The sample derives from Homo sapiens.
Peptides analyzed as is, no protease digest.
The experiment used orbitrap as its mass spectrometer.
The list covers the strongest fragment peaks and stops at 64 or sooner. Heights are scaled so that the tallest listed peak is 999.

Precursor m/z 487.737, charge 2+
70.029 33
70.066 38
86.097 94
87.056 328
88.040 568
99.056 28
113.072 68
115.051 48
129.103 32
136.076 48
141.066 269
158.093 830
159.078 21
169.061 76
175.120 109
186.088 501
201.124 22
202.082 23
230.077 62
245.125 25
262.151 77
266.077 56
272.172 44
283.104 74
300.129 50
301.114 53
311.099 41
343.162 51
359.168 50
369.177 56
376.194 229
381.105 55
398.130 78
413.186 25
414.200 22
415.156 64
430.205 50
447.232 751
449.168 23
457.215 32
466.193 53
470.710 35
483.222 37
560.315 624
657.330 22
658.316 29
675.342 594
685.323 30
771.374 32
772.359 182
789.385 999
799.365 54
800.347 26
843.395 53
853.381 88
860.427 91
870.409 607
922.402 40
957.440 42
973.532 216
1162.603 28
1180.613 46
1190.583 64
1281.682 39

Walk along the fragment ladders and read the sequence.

With a charge of 2+, the precursor at m/z 487.737 amounts to 973.459 Da as a neutral molecule.

Beginning at water plus a proton (19.018), read the y ions from the C-terminus:
y1 175.120: +156.102 = R
y2 262.151: +87.031 = S
y3 376.194: +114.043 = N
y4 447.232: +71.038 = A
y5 560.315: +113.083 = L/I
y6 675.342: +115.027 = D
y7 789.385: +114.043 = N
y8 860.427: +71.042 = A
Interval from the last y ion to the full peptide (MH+): 114.04 = N

b-ion ladder, read starting at the N-terminus, from a single proton (1.007):
b2 186.088: +185.081 = possibly A + N, or G + Q (order not shown)
b3 300.129: +114.041 = N
b4 415.156: +115.027 = D
b? 800.347: +385.191 = an open gap
From the last b ion to the whole peptide (MH+, less water): 156.11 = R

NANDLANSR, calculated mass 973.458 Da, is the peptide that was matched. The steps do not tell L from I, so the letters chosen there are not shown by the ladders.

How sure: 99%
Fragment ions:
789.385  y7
158.093  a2
447.232  y4
560.315  y5
675.342  y6
88.040  immonium D
186.088  b2
87.056  a1
376.194  y3
772.359  y7-NH3
175.120  y1
86.097  immonium L/I
860.427  y8
398.130  b4-NH3
262.151  y2
169.061  b2-NH3
283.104  b3-NH3
415.156  b4
230.077  int. ND
301.114  int. AND
843.395  y8-NH3
343.162  int. NDL
359.168  y3-NH3
430.205  y4-NH3
300.129  b3
771.374  y7-H2O
658.316  y6-NH3
800.347  b8
245.125  y2-NH3
202.082  int. NS
414.200  int. ANDL
657.330  y6-H2O